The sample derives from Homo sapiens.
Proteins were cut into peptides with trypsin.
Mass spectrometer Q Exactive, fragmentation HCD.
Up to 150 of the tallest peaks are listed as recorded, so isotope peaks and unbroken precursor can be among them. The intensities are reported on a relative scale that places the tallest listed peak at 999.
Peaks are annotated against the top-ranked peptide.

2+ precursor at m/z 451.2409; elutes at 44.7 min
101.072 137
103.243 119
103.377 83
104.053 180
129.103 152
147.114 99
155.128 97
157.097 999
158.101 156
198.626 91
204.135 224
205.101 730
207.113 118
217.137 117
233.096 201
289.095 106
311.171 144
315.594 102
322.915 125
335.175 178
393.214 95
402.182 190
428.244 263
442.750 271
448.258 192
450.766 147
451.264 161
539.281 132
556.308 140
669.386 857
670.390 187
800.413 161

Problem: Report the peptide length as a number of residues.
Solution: It has 7 residues.

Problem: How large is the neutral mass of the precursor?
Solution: In daltons, 900.467, from (m/z − 1.00728) × 2.

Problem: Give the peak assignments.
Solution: 155.128 (y1), 428.244 (y3), 556.308 (y4), 669.386 (y5), 233.096 (b2), 539.281 (y4-NH3), 205.101 (a2), 402.182 (int. LQC[Carbamidomethyl]), 101.072 (immonium Q), 104.053 (immonium M), 670.390 (y5 13C)

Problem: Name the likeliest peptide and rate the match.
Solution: TMLQC[Carbamidomethyl]LK[Label:13C(6)15N(2)], probability 99%

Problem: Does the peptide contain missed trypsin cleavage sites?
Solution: Zero missed sites.

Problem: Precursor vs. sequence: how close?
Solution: The error is +2.2 ppm, given a calculated m/z of 451.2399.

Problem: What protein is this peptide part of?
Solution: Golgi apparatus protein 1 (GLG1, Q92896), residues 899 to 905.

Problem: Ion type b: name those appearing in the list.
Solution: b2.